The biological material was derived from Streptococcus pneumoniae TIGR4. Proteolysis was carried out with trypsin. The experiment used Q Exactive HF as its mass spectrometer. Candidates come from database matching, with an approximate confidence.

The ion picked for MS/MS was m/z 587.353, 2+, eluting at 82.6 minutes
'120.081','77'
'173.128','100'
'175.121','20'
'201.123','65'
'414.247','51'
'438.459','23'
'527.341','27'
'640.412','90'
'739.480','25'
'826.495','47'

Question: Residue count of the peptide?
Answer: It contains 11 residues.

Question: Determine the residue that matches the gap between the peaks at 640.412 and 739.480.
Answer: Observed 99.068, residue mass 99.068, matched to valine (V).

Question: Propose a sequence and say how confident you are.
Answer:
  SIFSVILPAAR	confident

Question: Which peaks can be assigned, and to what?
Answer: y1 175.121; y4 414.247; y6 640.412; y7 739.480; b2 201.123; a2 173.128; immonium F 120.081